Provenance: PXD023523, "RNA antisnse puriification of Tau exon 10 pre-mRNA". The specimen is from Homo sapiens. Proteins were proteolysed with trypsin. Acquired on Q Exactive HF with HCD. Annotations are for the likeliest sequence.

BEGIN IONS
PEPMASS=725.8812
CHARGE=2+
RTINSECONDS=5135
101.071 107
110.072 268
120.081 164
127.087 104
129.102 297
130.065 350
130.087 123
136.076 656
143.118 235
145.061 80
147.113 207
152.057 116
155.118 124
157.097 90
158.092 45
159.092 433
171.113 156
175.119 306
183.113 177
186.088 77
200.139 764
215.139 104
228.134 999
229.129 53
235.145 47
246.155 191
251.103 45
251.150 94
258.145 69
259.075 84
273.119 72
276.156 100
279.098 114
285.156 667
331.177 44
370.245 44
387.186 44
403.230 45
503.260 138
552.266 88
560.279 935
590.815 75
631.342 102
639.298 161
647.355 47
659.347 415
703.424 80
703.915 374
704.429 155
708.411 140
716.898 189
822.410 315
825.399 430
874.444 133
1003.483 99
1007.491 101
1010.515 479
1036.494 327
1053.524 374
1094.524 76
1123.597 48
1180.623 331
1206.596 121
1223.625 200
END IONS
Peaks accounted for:
147.113 → y1 +K
276.156 → y2 +E
552.266 → y4 +FE
639.298 → y5 +S
825.399 → y7 +VS
1053.524 → y9 +GK[+43.0058]
1223.625 → y11 +GI
228.134 → b2 +NL
285.156 → b3 +G
129.102 → y1-H2O
130.087 → y1-NH3
258.145 → y2-H2O
387.186 → y3-H2O
1036.494 → y9-NH3
1206.596 → y11-NH3
708.411 → b7-NH3
200.139 → a2
120.081 → immonium F
Putative IDs: {"NLGIGK[+43.0058]VSSFEEK": 0.90}
Modifications: carbamylation on K6 | Chemical formula: C63H103N17O22 | Calculated mass: 1449.7464 Da | Precursor mass error: +1.0 ppm | Matched intensity: 39% | Bonds covered: 8 of 12 | Order not shown by the fragments: N1-L2, G5-K6, V7-S8, F10-E11